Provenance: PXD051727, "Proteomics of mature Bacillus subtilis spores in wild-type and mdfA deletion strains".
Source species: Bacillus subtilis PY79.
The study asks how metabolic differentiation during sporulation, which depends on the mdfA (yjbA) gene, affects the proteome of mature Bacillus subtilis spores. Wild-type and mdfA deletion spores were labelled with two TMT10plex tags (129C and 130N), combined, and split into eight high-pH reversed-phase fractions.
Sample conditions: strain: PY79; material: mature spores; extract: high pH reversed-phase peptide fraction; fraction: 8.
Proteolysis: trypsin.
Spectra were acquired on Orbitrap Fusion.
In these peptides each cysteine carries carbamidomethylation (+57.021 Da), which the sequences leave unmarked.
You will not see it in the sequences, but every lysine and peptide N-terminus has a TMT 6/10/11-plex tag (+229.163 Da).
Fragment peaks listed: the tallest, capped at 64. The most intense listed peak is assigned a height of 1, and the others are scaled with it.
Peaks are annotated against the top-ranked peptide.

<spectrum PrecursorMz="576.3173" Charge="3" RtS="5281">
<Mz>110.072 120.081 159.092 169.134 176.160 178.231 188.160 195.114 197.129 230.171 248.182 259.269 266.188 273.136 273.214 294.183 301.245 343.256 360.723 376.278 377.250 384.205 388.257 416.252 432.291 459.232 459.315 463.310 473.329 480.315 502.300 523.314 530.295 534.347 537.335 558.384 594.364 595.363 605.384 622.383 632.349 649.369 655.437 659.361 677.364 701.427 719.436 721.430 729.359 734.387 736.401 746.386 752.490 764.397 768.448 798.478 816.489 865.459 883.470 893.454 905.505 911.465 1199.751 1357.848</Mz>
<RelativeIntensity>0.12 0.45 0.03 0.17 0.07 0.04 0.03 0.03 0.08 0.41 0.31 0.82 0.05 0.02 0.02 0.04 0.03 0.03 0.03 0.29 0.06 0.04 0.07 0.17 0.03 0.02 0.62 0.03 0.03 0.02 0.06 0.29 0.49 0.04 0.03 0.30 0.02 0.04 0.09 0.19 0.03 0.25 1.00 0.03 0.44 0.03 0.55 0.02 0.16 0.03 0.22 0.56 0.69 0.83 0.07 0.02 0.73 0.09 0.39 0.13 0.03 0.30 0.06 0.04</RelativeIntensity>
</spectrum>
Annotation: 376.278 y1, 523.314 y2, 622.383 y3, 719.436 y4, 816.489 y5, 416.252 b1, 530.295 b2, 677.364 b3, 764.397 b4, 911.465 b5, 459.315 y2-CH4SO, 558.384 y3-CH4SO, 655.437 y4-CH4SO, 701.427 y4-H2O, 752.490 y5-CH4SO, 746.386 b4-H2O, 893.454 b5-H2O, 388.257 a1, 502.300 a2, 649.369 a3, 736.401 a4, 883.470 a5, 169.134 int(PV-CO), 195.114 int(PP), 197.129 int(PV), 294.183 int(PPV), 120.081 Imm-F, 159.092 Imm-W, 230.171 whole tag
Top candidate: WNFSFPPVM[Oxidation]K
Certainty: 99%
Formula: C78[13C]8H125N15[15N]2O18S
Monoisotopic mass: 1725.9318 Da
Intensity explained: 79%
Backbone bonds with an ion: 9 of 9
Termini: one end was not made by the enzyme
Stretches of unproven order: none